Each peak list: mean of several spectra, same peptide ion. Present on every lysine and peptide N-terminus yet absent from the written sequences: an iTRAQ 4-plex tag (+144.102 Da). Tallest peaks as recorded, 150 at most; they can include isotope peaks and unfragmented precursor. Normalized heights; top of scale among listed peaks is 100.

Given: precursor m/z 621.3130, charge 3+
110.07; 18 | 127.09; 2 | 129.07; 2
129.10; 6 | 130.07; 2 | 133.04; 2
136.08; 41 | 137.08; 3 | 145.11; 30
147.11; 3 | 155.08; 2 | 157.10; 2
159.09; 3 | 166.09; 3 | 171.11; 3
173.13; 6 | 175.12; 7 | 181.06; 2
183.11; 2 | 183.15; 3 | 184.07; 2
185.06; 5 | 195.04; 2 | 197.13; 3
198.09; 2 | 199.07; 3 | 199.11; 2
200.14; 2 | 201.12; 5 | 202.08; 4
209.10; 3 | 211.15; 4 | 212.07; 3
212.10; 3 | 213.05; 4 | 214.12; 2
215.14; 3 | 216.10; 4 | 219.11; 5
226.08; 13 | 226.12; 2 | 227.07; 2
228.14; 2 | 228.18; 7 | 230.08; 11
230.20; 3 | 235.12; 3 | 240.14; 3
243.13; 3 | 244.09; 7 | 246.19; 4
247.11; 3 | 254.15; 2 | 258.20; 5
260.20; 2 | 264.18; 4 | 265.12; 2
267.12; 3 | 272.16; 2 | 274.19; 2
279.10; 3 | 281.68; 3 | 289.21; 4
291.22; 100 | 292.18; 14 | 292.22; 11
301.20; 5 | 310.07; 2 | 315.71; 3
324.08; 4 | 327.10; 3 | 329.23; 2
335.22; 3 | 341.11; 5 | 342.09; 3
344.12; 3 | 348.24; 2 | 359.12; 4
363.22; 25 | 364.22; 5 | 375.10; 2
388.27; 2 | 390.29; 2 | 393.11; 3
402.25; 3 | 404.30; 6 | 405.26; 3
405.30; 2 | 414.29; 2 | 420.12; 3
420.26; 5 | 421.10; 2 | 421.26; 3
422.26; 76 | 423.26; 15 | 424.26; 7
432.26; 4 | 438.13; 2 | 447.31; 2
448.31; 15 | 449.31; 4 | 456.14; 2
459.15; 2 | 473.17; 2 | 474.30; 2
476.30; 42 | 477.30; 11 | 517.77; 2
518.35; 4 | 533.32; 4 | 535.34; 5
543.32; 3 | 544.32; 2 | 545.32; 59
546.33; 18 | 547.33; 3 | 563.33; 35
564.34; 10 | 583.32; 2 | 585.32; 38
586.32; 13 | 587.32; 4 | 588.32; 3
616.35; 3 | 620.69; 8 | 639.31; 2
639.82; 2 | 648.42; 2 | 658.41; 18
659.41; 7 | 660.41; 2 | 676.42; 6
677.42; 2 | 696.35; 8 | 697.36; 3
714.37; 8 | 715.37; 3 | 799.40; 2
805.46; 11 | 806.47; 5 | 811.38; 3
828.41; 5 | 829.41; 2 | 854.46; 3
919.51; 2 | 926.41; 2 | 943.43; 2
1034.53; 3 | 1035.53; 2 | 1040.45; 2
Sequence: FALSIENDNEYMK
ID confidence: 99%
Runners-up: none found
Calculated monoisotopic mass: 1860.9171 Da
Order not shown by the fragments: none
Interpreted peaks:
136.08 → imm(Y)
137.08 → imm(Y) 13C
145.11 → cleaved tag
173.13 → LS-CO internal
183.11 → LS-H2O internal
201.12 → LS internal
202.08 → ND-CO internal
215.14 → IE-CO internal
216.10 → EN-CO internal
226.08 → EN-H2O internal
230.08 → ND internal
243.13 → IE internal
244.09 → EN internal
254.15 → ALS-H2O internal
264.18 → a1+
272.16 → ALS internal
274.19 → y1-NH3+
291.22 → y1+
292.18 → b1+
292.22 → y1+ 13C
335.22 → a2+
341.11 → END-H2O internal
344.12 → NDN internal
359.12 → END internal
363.22 → b2+
364.22 → b2+ 13C
422.26 → y2+
423.26 → y2+ 13C
448.31 → a3+
449.31 → a3+ 13C
473.17 → ENDN internal
476.30 → b3+
477.30 → b3+ 13C
535.34 → a4+
545.32 → b4-H2O+
546.33 → b4-H2O+ 13C
547.33 → b4-H2O+ 13C2
563.33 → b4+
564.34 → b4+ 13C
585.32 → y3+
586.32 → y3+ 13C
587.32 → y3+ 13C2
648.42 → a5+
658.41 → b5-H2O+
659.41 → b5-H2O+ 13C
660.41 → b5-H2O+ 13C2
676.42 → b5+
677.42 → b5+ 13C
696.35 → y4-H2O+
697.36 → y4-H2O+ 13C
714.37 → y4+
715.37 → y4+ 13C
805.46 → b6+
806.47 → b6+ 13C
811.38 → y5-NH3+
828.41 → y5+
829.41 → y5+ 13C
919.51 → b7+
926.41 → y6-NH3+
943.43 → y6+
1034.53 → b8+
1035.53 → b8+ 13C
1040.45 → y7-NH3+

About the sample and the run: The sample derives from Plasmodium falciparum. Ion dissociation was performed by HCD.